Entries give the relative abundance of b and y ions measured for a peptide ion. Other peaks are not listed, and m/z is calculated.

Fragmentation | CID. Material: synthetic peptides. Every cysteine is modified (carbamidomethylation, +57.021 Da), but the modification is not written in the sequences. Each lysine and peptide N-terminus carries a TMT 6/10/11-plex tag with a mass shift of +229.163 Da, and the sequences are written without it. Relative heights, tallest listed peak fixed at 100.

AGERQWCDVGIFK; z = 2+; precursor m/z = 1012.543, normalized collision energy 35
376.28;14.00 [y1]
487.27;4.00 [b3]
523.34;18.99 [y2]
616.79;6.00 [b8(2+)]
636.43;5.00 [y3]
643.37;5.00 [b4]
693.45;17.00 [y4]
694.83;8.00 [b10(2+)]
751.37;5.00 [b11(2+)]
769.41;17.00 [y10(2+)]
771.43;3.00 [b5]
792.52;87.99 [y5]
824.91;4.00 [b12(2+)]
833.93;4.00 [y11(2+)]
862.44;3.00 [y12(2+)]
907.55;6.00 [y6]
957.51;4.00 [b6]
1067.58;4.00 [y7]
1117.54;2.00 [b7]
1232.57;100.00 [b8]
1253.66;6.00 [y8]
1331.64;8.00 [b9]
1381.71;4.00 [y9]
1388.66;5.00 [b10]
1501.74;10.00 [b11]
1537.81;2.00 [y10]
1648.81;9.00 [b12]
1666.86;5.00 [y11]
1723.88;1.00 [y12]

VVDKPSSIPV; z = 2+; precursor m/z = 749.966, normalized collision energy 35
329.24;4.00 [b1]
428.31;2.00 [b2]
543.33;24.00 [b3]
585.85;4.00 [y9(2+)]
586.36;31.01 [b7(2+)]
599.34;1.00 [y6]
642.90;100.00 [b8(2+)]
691.43;4.00 [b9(2+)]
900.59;4.00 [b4]
956.60;17.00 [y7]
1071.62;2.00 [y8]
1170.69;3.00 [y9]
1171.71;1.00 [b7]
1284.79;7.00 [b8]

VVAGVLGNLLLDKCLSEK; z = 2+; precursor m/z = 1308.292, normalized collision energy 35
376.28;5.00 [y1]
428.31;9.00 [b2]
499.34;12.00 [b3]
505.32;2.00 [y2]
556.37;15.00 [b4]
592.35;8.00 [y3]
655.43;24.00 [b5]
705.43;4.00 [y4]
768.52;24.00 [b6]
782.46;2.00 [y9(2+)]
825.54;6.00 [b7]
839.00;3.00 [y10(2+)]
865.47;9.00 [y5]
896.03;5.00 [y11(2+)]
924.54;9.00 [y12(2+)]
939.58;18.01 [b8]
956.08;4.00 [b14(2+)]
981.08;8.00 [y13(2+)]
1012.62;4.00 [b15(2+)]
1030.61;5.00 [y14(2+)]
1052.67;26.00 [b9]
1056.14;5.00 [b16(2+)]
1059.12;9.00 [y15(2+)]
1094.64;12.00 [y16(2+)]
1120.66;13.00 [b17(2+)]
1144.18;15.00 [y17(2+)]
1165.75;24.00 [b10]
1222.72;100.00 [y6]
1278.83;14.00 [b11]
1337.75;21.00 [y7]
1393.86;68.99 [b12]
1450.83;23.00 [y8]
1563.92;25.00 [y9]
1677.00;13.00 [y10]
1751.12;10.00 [b13]
1791.05;11.00 [y11]
1848.07;37.01 [y12]
1911.15;6.00 [b14]
1961.15;22.00 [y13]

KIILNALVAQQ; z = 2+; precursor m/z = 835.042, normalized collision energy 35
275.14;2.00 [y2]
346.17;4.00 [y3]
445.24;2.00 [y4]
520.87;11.00 [b5(2+)]
556.38;45.00 [b6(2+)]
558.32;2.00 [y5]
587.43;3.00 [b1]
612.93;75.00 [b7(2+)]
662.46;100.00 [b8(2+)]
697.98;81.98 [b9(2+)]
700.51;4.00 [b2]
743.40;1.00 [y7]
762.01;99.02 [b10(2+)]
813.60;8.00 [b3]
926.68;7.00 [b4]
1040.72;6.00 [b5]
1111.76;9.00 [b6]
1224.84;20.00 [b7]
1323.91;32.01 [b8]
1394.95;21.00 [b9]
1523.01;2.00 [b10]